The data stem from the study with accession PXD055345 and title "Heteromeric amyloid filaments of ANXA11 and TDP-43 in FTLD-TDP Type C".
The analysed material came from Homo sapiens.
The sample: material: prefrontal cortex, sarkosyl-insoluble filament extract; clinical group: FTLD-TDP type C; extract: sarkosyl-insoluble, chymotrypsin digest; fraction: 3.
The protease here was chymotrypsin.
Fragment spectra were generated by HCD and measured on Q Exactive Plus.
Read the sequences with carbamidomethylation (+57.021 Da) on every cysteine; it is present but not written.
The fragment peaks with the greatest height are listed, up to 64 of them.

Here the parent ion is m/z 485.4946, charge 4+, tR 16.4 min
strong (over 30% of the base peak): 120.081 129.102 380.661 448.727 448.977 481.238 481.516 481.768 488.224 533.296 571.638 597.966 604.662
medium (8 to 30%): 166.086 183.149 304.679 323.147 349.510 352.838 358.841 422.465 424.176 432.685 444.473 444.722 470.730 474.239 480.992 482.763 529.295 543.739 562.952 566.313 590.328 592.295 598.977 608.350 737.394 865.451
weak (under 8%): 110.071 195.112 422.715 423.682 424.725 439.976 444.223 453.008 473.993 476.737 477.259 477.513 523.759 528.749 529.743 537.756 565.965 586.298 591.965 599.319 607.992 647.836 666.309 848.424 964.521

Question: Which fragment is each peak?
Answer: 481.238 is parent-NH3⁴⁺; 380.661 is b6²⁺; 488.224 is b8²⁺; 120.081 is Imm-F; 737.394 is y6; 323.147 is b5²⁺; 865.451 is y7; 608.350 is y5; 480.992 is parent-H2O⁴⁺; 424.176 is b7²⁺; 166.086 is y1; 562.952 is b14³⁺; 304.679 is y5²⁺; 590.328 is y10²⁺; 592.295 is b15³⁺ isotope; 358.841 is b9³⁺; 482.763 is y8²⁺; 666.309 is b11²⁺; 848.424 is y7-NH3; 537.756 is b9²⁺; 528.749 is b9-H2O²⁺; 591.965 is b15³⁺; 964.521 is y8; 647.836 is y11²⁺

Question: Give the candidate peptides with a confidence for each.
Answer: RCRGDDSKVQEARKSF - high, 99%

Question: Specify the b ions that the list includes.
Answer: b5, b6, b7, b8, b9, b11, b14 and b15.

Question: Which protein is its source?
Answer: Phospholipid phosphatase 3 (PLPP3, O14495), residues 180 to 195.